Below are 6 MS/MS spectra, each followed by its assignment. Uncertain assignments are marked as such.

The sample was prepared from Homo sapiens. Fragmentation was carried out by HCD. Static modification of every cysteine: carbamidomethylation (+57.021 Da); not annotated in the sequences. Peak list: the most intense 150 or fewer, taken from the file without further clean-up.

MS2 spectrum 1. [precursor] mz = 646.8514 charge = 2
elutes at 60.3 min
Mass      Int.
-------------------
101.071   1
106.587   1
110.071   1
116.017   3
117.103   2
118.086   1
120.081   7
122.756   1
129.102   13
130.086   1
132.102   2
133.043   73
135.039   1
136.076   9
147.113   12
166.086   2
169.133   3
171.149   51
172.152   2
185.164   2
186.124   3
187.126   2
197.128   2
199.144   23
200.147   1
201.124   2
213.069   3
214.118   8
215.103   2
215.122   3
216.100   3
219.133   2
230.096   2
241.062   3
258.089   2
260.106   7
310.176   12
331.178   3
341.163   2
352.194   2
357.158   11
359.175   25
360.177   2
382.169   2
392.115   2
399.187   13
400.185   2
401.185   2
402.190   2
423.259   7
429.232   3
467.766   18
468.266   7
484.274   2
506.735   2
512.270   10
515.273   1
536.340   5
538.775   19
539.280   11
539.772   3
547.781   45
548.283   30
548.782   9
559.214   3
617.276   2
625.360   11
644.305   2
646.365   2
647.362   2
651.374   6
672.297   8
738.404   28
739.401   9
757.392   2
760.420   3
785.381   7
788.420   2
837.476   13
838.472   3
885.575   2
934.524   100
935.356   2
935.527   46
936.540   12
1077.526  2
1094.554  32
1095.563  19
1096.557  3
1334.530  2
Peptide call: VVCPVSDILYK - 99%
Peaks accounted for:
147.11 → y1
310.18 → y2
423.26 → y3
536.34 → y4
651.37 → y5
738.40 → y6
837.48 → y7
934.52 → y8
467.77 → y8²⁺
1094.55 → y9
547.78 → y9²⁺
199.14 → b2
359.18 → b3
129.10 → y1-H2O
130.09 → y1-NH3
1077.53 → y9-NH3
538.78 → y9-H2O²⁺
341.16 → b3-H2O
171.15 → a2
331.18 → a3
169.13 → internal PV-CO
197.13 → internal PV
230.10 → internal CP-CO
258.09 → internal CP
260.11 → internal VC
357.16 → internal VCP
399.19 → internal PVSD
429.23 → internal SDIL
512.27 → internal PVSDI
133.04 → imm. C(cam)
136.08 → imm. Y
172.15 → a2 isotope
200.15 → b2 isotope
360.18 → b3 isotope
468.27 → y8²⁺ isotope
539.28 → y9-H2O²⁺ isotope
548.28 → y9²⁺ isotope
548.78 → y9²⁺ 2nd isotope
739.40 → y6 isotope
935.53 → y8 isotope
1095.56 → y9 isotope
1096.56 → y9 2nd isotope

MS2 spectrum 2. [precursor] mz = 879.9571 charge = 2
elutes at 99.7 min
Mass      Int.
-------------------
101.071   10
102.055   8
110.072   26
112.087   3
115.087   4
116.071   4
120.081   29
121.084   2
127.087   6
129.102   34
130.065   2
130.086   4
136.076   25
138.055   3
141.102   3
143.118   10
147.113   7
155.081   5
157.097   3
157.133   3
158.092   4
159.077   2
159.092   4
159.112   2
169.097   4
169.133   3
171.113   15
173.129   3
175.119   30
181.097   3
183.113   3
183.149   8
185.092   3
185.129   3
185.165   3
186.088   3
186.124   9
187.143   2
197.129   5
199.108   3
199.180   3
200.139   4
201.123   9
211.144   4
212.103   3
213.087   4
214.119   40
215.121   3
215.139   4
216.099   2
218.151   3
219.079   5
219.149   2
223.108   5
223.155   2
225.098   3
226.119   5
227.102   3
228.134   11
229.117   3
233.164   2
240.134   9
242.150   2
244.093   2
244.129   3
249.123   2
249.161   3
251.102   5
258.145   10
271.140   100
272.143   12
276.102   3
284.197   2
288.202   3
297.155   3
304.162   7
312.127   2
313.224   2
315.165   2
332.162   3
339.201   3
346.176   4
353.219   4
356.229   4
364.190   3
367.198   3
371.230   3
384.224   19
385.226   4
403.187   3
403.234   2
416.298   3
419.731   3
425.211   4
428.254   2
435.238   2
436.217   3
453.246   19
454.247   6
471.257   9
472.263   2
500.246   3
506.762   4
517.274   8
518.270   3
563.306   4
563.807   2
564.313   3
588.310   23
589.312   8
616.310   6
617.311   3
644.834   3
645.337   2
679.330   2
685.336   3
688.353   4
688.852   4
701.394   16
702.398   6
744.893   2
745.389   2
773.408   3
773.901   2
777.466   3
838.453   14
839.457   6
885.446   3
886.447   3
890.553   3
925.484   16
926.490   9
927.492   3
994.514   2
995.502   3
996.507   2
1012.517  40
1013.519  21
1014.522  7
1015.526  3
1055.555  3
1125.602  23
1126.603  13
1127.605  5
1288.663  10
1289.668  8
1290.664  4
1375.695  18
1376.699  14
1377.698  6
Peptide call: (+43.01)-GLGLSYLSSHIANVER - 99%
Peaks accounted for:
175.12 → y1
304.16 → y2
403.23 → y3
517.27 → y4
588.31 → y5
701.39 → y6
838.45 → y7
925.48 → y8
1012.52 → y9
506.76 → y9²⁺
1125.60 → y10
563.31 → y10²⁺
1288.66 → y11
644.83 → y11²⁺
1375.70 → y12
688.35 → y12²⁺
744.89 → y13²⁺
773.41 → y14²⁺
214.12 → b2
271.14 → b3
384.22 → b4
471.26 → b5
158.09 → y1-NH3
500.25 → y4-NH3
994.51 → y9-H2O
453.25 → b5-H2O
616.31 → b6-H2O
186.12 → a2
356.23 → a4
143.12 → internal LG-CO
157.13 → internal IA-CO
171.11 → internal LG
173.13 → internal LS-CO
183.11 → internal LS-H2O
185.13 → internal IA
186.09 → internal AN
201.12 → internal LS
223.11 → internal SY-CO
225.10 → internal SH
229.12 → internal VE
240.13 → internal GLS-H2O
251.10 → internal SY
258.15 → internal GLS
284.20 → internal LGL
346.18 → internal LSY-H2O
364.19 → internal LSY
371.23 → internal LGLS
425.21 → internal LSSH
102.06 → imm. E
110.07 → imm. H
112.09 → imm. R-NH3
136.08 → imm. Y
215.12 → b2 isotope
272.14 → b3 isotope
385.23 → b4 isotope
454.25 → b5-H2O isotope
472.26 → b5 isotope
563.81 → y10²⁺ isotope
564.31 → y10²⁺ 2nd isotope
589.31 → y5 isotope
617.31 → b6-H2O isotope
645.34 → y11²⁺ isotope
688.85 → y12²⁺ isotope
702.40 → y6 isotope
745.39 → y13²⁺ isotope
839.46 → y7 isotope
926.49 → y8 isotope
927.49 → y8 2nd isotope
1013.52 → y9 isotope
1014.52 → y9 2nd isotope
1015.53 → y9 3rd isotope
1126.60 → y10 isotope
1127.61 → y10 2nd isotope
1289.67 → y11 isotope
1290.66 → y11 2nd isotope
1376.70 → y12 isotope
1377.70 → y12 2nd isotope

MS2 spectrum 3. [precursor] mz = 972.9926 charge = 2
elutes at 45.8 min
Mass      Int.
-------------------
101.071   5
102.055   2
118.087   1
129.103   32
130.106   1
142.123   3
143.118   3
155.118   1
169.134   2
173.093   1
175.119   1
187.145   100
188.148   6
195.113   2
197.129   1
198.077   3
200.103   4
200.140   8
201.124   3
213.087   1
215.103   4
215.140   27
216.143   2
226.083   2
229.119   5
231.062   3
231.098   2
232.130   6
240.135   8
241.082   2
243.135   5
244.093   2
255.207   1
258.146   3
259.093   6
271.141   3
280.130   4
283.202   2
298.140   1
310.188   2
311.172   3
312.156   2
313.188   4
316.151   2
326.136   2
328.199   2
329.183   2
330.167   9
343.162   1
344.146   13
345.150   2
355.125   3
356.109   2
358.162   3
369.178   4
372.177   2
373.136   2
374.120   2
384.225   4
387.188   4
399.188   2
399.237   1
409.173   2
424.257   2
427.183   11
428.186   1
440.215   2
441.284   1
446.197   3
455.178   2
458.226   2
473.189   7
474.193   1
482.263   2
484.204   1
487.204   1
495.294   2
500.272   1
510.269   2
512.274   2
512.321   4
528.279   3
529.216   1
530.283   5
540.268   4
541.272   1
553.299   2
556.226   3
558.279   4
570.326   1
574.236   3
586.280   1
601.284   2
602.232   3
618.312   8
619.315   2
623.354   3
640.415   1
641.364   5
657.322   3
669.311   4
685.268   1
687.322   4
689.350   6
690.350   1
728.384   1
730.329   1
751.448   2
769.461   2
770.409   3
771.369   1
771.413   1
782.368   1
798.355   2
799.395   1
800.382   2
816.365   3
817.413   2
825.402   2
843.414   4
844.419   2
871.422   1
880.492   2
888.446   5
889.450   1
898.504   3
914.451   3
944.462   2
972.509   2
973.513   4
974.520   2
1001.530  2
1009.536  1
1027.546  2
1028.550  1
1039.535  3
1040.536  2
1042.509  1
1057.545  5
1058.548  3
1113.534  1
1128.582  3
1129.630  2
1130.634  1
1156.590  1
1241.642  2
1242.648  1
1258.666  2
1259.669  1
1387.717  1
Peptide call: TIDDLEEKLAQAKEENV - 99%
Peaks accounted for:
118.09 → y1
232.13 → y2
618.31 → y5
689.35 → y6
817.41 → y7
888.45 → y8
1001.53 → y9
1129.63 → y10
1258.67 → y11
1387.72 → y12
215.14 → b2
330.17 → b3
558.28 → b5
687.32 → b6
816.37 → b7
944.46 → b8
1057.55 → b9
1128.58 → b10
728.38 → b13²⁺
914.45 → b16²⁺
215.10 → y2-NH3
343.16 → y3-H2O
344.15 → y3-NH3
473.19 → y4-NH3
601.28 → y5-NH3
799.40 → y7-H2O
800.38 → y7-NH3
871.42 → y8-NH3
1241.64 → y11-NH3
197.13 → b2-H2O
312.16 → b3-H2O
427.18 → b4-H2O
540.27 → b5-H2O
669.31 → b6-H2O
798.36 → b7-H2O
1039.54 → b9-H2O
187.15 → a2
530.28 → a5
200.10 → internal AQ
200.14 → internal AK
201.12 → internal ID-CO
226.08 → internal EN-H2O
229.12 → internal ID
231.06 → internal DD
231.10 → internal EE-CO
240.14 → internal EK-H2O
241.08 → internal EE-H2O
243.14 → internal LE
244.09 → internal EN
258.15 → internal EK
259.09 → internal EE
271.14 → internal AQA
311.17 → internal AKE-H2O
313.19 → internal LAQ
328.20 → internal QAK
329.18 → internal AKE
355.13 → internal EEN-H2O
358.16 → internal DLE
369.18 → internal EEK-H2O
372.18 → internal LEE
373.14 → internal EEN
384.23 → internal LAQA
387.19 → internal EEK
399.24 → internal AQAK
441.28 → internal KLAQ
458.23 → internal AKEE
487.20 → internal DLEE
500.27 → internal LEEK
101.07 → imm. Q
102.06 → imm. E
188.15 → a2 isotope
216.14 → b2 isotope
345.15 → y3-NH3 isotope
428.19 → b4-H2O isotope
474.19 → y4-NH3 isotope
541.27 → b5-H2O isotope
619.32 → y5 isotope
690.35 → y6 isotope
889.45 → y8 isotope
1040.54 → b9-H2O isotope
1058.55 → b9 isotope
1130.63 → y10 isotope
1242.65 → y11-NH3 isotope
1259.67 → y11 isotope

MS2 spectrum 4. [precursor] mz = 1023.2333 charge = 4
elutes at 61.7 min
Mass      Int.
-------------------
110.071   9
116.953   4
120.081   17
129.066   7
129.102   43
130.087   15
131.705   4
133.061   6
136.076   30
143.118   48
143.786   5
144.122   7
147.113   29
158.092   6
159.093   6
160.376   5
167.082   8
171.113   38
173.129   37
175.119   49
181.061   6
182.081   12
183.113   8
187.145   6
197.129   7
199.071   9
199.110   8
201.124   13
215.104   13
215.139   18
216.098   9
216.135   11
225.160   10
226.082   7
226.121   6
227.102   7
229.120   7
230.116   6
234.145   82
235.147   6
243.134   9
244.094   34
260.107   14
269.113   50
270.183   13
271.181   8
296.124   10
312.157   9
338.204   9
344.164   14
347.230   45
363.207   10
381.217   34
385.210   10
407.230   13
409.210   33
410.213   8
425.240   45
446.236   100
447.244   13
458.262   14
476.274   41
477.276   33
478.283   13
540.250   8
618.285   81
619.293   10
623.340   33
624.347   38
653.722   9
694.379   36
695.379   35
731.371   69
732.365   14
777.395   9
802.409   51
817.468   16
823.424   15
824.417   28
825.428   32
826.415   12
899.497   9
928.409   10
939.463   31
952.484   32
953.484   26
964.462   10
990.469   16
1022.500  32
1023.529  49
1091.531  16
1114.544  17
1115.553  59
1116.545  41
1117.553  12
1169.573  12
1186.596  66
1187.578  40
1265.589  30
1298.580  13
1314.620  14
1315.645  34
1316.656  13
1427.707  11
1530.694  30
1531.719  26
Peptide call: KGDYFRYLSEVASGDNKQTTVSNSQQ(+0.98)AYQEAFEISK - 55%; else KGDYFRYLSEVASGDN(+0.98)KQTTVSNSQQAYQEAFEISK - 10%; else KGDYFRYLSEVASGDNKQTTVSN(+0.98)SQQAYQEAFEISK - 5%; else KGDYFRYLSEVASGDNKQTTVSNSQ(+0.98)QAYQEAFEISK - 5%
The peaks do not settle the modification site.
Peaks accounted for, taking the likeliest candidate:
147.11 → y1
234.15 → y2
347.23 → y3
476.27 → y4
623.34 → y5
694.38 → y6
823.42 → y7
1114.54 → y9
1314.62 → y11
129.10 → y1-H2O
130.09 → y1-NH3
216.14 → y2-H2O
458.26 → y4-H2O
216.10 → internal ASG
120.08 → imm. F
136.08 → imm. Y
235.15 → y2 isotope

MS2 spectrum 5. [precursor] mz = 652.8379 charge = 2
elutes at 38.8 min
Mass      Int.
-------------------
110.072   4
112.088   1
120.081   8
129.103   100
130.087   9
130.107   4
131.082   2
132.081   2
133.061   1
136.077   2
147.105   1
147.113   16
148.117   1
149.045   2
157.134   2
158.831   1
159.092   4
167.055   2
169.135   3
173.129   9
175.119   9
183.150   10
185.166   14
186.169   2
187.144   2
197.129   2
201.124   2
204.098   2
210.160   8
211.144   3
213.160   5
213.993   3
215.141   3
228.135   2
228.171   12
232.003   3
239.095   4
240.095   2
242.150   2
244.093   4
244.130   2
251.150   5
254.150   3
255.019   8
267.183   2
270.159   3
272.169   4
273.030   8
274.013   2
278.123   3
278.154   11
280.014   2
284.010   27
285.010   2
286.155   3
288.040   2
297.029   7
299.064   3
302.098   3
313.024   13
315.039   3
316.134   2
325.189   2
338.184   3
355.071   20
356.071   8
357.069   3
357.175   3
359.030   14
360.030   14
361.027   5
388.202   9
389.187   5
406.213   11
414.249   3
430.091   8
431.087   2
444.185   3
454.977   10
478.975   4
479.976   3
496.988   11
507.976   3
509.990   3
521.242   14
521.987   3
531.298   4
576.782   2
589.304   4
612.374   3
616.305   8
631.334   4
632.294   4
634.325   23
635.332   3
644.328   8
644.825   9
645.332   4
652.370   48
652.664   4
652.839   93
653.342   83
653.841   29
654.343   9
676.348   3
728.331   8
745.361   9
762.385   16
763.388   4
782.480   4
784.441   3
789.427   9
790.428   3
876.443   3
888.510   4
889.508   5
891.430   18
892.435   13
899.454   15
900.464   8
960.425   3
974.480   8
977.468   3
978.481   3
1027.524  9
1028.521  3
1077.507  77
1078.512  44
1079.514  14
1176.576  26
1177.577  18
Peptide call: KVWEQIDQMK - 99%
Peaks accounted for:
147.11 → y1
278.15 → y2
406.21 → y3
521.24 → y4
634.33 → y5
762.39 → y6
891.43 → y7
1077.51 → y8
1176.58 → y9
228.17 → b2
414.25 → b3
784.44 → b6
1027.52 → b8
129.10 → y1-H2O
130.09 → y1-NH3
388.20 → y3-H2O
389.19 → y3-NH3
745.36 → y6-NH3
210.16 → b2-H2O
211.14 → b2-NH3
644.33 → p-NH3²⁺
652.84 → p²⁺
357.18 → internal QID
159.09 → imm. W
130.11 → y1-H2O isotope
148.12 → y1 isotope
635.33 → y5 isotope
644.83 → p-NH3²⁺ isotope
645.33 → p-NH3²⁺ 2nd isotope
653.34 → p²⁺ isotope
653.84 → p²⁺ 2nd isotope
654.34 → p²⁺ 3rd isotope
763.39 → y6 isotope
892.44 → y7 isotope
1028.52 → b8 isotope
1078.51 → y8 isotope
1079.51 → y8 2nd isotope
1177.58 → y9 isotope

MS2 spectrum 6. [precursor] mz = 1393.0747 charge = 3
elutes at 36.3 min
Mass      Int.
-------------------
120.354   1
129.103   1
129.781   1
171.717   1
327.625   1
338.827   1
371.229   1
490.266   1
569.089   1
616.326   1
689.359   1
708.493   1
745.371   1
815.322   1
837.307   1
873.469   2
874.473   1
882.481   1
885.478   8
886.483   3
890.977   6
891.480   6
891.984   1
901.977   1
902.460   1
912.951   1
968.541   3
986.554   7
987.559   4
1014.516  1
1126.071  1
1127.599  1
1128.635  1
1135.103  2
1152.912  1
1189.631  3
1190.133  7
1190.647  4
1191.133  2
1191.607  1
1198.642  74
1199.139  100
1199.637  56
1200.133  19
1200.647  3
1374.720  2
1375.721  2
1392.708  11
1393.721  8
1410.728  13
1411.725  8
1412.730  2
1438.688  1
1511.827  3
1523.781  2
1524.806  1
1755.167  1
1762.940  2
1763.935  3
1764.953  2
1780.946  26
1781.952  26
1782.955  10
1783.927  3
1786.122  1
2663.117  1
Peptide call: (+42.01)-KDTLGPMQKELAEQLGLSTGEKEKLPGELEPVQATQNK - 60%
Peaks accounted for:
490.27 → y4
689.36 → y6
885.48 → y8
1014.52 → y9
1127.60 → y10
1410.73 → y13
1523.78 → y14
1780.95 → y16
890.98 → y16²⁺
1198.64 → y22²⁺
129.10 → y1-H2O
1762.94 → y16-H2O
1189.63 → y22-H2O²⁺
1763.94 → b16-H2O
1126.07 → b21-H2O²⁺
1190.13 → b22-H2O²⁺
371.23 → internal KEL
886.48 → y8 isotope
891.48 → y16²⁺ isotope
891.98 → y16²⁺ 2nd isotope
1199.14 → y22²⁺ isotope
1199.64 → y22²⁺ 2nd isotope
1200.13 → y22²⁺ 3rd isotope
1411.73 → y13 isotope
1412.73 → y13 2nd isotope
1764.95 → b16-H2O isotope
1781.95 → y16 isotope
1782.96 → y16 2nd isotope